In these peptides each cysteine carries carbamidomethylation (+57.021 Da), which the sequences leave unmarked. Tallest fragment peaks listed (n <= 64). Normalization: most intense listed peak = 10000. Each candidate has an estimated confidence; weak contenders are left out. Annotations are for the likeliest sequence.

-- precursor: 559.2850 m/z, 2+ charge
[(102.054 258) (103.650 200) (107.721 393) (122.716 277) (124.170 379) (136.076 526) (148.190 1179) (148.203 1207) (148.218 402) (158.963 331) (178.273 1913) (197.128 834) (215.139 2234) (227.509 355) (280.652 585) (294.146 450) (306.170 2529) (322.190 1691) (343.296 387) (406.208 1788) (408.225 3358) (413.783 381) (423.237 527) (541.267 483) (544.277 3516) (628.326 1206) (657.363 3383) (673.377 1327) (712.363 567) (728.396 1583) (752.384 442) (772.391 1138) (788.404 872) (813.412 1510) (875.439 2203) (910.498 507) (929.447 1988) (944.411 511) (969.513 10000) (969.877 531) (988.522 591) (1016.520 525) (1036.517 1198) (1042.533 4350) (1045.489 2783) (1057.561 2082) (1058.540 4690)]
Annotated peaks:
322.190	y2 +RF
423.237	y3 +T
280.652	y4²⁺ +H
673.377	y5 +I
788.404	y6 +D
875.439	y7 +S
988.522	y8 +L
306.170	z2 +RF
544.277	z4 +HT
657.363	z5 +I
772.391	z6 +D
712.363	c6
813.412	c7 +T
969.513	c8 +R
406.208	y3-NH3
408.225	z3+H
102.054	a1
215.139	a2
Leading candidate: ELSDIHTRF
Confidence: very high, 99%
Mods: none
Error: -0.8 ppm
Matched intensity: 54%
Source protein: Rho guanine nucleotide exchange factor 2 (ARHGEF2, Q92974)
Species: Homo sapiens
Observed mass: 1116.555 Da

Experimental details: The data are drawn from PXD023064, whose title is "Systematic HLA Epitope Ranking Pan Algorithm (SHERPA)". Material from Homo sapiens was analysed. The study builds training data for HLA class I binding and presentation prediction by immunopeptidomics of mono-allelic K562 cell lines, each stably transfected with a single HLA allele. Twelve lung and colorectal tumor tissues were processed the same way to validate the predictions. Proteolytic digestion was not part of the sample preparation. Measured on Orbitrap Fusion Lumos (EThcD).